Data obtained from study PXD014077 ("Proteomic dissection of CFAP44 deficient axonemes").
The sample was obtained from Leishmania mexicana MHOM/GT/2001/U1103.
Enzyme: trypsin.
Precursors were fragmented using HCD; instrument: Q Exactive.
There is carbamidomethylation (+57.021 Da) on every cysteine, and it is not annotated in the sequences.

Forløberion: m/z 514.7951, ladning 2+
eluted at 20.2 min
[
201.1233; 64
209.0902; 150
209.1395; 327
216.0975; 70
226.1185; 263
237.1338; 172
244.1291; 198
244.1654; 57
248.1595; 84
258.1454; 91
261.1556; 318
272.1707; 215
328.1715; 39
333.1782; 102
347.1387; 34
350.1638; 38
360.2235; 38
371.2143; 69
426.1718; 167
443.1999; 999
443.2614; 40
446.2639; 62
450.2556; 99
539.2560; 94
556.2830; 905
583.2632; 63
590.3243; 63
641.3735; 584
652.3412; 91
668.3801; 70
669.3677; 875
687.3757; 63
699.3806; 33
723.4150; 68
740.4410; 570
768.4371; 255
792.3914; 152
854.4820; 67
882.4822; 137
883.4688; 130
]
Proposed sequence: RGNDLIVNK
Posterior probability: 99%
Also possible: none
Modified residues: none; Intensity explained: 67%; Bond coverage: 6 of 8; Protein: Chaperone protein DNAj (LMXM_34_2980, E9B6H7); Precursor neutral mass: 1027.576 Da; Stretches of unproven order: R1-N3
Identified fragments:
* 261.1556 = y2 +NK
* 360.2235 = y3 +V
* 328.1715 = b3 +RGN
* 443.1999 = b4 +D
* 556.2830 = b5 +L
* 669.3677 = b6 +I
* 768.4371 = b7 +V
* 882.4822 = b8 +N
* 244.1291 = y2-NH3
* 426.1718 = b4-NH3
* 539.2560 = b5-NH3
* 652.3412 = b6-NH3
* 641.3735 = a6
* 740.4410 = a7
* 854.4820 = a8
Probably co-isolated: HVMTNLGEK [z=2] - b2 237.1338, y3 333.1782, y4 446.2639, b5 583.2632, y7 792.3914